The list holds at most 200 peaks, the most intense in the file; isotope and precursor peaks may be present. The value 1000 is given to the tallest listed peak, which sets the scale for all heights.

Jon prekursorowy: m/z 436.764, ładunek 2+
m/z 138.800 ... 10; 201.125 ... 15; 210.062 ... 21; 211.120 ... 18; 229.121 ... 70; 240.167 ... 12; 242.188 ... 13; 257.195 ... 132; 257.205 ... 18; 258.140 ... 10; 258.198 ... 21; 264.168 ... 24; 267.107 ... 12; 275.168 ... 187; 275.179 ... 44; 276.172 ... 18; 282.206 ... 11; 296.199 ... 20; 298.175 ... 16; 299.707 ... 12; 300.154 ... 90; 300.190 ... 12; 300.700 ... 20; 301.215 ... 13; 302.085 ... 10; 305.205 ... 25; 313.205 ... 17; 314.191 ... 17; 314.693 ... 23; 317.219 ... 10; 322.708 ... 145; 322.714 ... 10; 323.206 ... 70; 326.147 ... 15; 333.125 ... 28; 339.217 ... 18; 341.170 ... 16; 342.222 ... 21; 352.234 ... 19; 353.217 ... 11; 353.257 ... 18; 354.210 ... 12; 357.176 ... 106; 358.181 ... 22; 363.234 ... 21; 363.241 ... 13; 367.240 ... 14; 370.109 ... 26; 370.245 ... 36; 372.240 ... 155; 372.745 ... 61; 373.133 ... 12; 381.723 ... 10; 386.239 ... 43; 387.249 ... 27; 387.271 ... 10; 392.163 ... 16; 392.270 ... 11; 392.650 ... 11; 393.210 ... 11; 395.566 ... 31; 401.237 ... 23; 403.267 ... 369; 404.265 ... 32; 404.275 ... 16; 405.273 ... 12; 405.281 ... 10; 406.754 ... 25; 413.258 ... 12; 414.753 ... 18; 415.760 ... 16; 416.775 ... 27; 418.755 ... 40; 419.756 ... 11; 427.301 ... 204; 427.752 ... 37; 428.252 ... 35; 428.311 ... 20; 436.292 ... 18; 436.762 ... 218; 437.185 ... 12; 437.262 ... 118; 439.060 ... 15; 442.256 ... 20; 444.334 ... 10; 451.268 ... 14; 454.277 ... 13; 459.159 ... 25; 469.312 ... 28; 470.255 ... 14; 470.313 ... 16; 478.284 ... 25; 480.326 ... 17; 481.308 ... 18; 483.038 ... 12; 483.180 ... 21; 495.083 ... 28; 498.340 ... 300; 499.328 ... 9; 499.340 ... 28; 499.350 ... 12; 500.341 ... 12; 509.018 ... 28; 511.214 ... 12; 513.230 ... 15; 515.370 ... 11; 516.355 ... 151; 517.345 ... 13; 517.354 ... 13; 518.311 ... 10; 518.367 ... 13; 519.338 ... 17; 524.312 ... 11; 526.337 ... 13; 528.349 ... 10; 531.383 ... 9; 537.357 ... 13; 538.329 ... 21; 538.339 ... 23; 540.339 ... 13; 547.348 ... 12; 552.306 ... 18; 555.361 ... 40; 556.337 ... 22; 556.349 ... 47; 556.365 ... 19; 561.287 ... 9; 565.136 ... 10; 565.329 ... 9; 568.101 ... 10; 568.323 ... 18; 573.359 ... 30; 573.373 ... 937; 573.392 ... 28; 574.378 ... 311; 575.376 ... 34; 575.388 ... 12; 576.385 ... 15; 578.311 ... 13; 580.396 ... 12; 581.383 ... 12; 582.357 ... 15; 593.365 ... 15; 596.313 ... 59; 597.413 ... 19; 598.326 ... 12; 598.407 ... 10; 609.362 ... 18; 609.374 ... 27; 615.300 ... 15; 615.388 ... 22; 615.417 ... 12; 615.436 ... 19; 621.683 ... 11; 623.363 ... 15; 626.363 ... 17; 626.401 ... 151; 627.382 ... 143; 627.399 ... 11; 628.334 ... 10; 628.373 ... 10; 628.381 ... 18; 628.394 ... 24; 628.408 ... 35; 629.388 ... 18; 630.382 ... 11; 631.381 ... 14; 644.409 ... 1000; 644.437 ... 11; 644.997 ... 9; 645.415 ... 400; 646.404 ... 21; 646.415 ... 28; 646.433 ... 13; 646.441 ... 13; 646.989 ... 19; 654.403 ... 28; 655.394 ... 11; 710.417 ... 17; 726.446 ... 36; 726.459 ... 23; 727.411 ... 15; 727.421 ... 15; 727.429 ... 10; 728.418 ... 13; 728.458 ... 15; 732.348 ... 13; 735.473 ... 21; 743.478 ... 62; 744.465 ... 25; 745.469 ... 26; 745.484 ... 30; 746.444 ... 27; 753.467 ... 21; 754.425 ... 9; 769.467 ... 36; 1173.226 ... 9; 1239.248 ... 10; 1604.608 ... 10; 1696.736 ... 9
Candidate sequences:
1. [+42.0106]-SVAGLKKQ, 0.99
Modifications: acetylation on the N-terminus; Elemental formula: C38H69N11O12; Calculated mass: 871.5127 Da; Order taken from the database: none
Identified fragments: 201.125: a2 | 229.121: b2 | 242.188: int. LK | 257.195: int. KK | 258.140: y2-NH3 | 258.198: int. KK 13C | 275.168: y2 | 276.172: y2 13C | 300.154: b3 | 314.191: y6-NH3²⁺ | 322.708: y6²⁺ | 323.206: y6²⁺ 13C | 357.176: b4 | 358.181: b4 13C | 370.245: int. AGLK | 372.240: y7²⁺ | 372.745: y7²⁺ 13C | 386.239: y3-NH3 | 403.267: y3 | 427.301: int. GLKK | 427.752: p-H2O²⁺ | 428.252: p-H2O²⁺ 13C | 436.762: p²⁺ | 437.262: p²⁺ 13C | 470.255: b5 | 498.340: y4-H2O | 499.328: y4-NH3 | 499.340: y4-H2O 13C | 500.341: y4-H2O 13C2 | 516.355: y4 | 517.354: y4 13C | 556.349: y5-NH3 | 573.373: y5 | 574.378: y5 13C | 575.376: y5 13C2 | 627.382: y6-NH3 | 644.409: y6 | 645.415: y6 13C | 646.415: y6 13C2 | 726.446: b7 | 743.478: y7

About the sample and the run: Sample from Mus musculus. Sample conditions: material: cerebellum; extract: endogenous peptide extract. Was there a digestion step? No, the peptides were measured without protease treatment. Run on timsTOF HT.